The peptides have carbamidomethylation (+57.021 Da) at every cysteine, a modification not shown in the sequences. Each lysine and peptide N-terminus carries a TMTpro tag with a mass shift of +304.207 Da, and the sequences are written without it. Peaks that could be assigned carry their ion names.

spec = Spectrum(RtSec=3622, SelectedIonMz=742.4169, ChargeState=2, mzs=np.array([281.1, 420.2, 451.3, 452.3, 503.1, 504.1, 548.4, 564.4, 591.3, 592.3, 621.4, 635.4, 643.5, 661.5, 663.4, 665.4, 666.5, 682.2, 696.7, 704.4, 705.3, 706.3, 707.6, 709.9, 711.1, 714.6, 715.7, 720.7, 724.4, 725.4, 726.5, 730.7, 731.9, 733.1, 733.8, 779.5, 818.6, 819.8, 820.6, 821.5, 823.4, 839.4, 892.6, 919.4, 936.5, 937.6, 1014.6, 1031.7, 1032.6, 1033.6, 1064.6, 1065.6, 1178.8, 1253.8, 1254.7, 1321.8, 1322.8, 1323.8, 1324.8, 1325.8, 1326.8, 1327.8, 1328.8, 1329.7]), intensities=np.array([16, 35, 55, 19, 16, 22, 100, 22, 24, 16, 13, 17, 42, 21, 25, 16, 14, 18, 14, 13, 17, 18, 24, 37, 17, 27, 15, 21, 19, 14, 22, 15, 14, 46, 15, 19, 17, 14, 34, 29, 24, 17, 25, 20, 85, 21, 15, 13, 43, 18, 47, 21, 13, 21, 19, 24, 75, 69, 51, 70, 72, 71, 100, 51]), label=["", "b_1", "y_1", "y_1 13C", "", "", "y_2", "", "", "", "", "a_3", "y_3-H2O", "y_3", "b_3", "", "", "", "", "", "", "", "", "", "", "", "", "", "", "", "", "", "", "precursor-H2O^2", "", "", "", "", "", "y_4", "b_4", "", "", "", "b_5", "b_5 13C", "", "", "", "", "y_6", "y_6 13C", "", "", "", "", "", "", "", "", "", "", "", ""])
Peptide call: DGWCLPK (confidence 0.99)
Chemical formula: C55[13C]14H108N12[15N]4O17S
Bonds covered: 5 of 6
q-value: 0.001
From protein: General transcription factor 3C polypeptide 5 (GTF3C5, Q9Y5Q8)

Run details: The biological material was derived from Homo sapiens. Sample details: material: retina (macular punch inferior to fovea); mixed in multiplex: post-mortem interval 12 h and 18 h, 7 donors; fraction: high pH fraction 30% acetonitrile. Peptides were produced with trypsin as the protease. Run on Orbitrap Eclipse, fragmented with CID. Expect fragment mass errors of up to 0.5 m/z.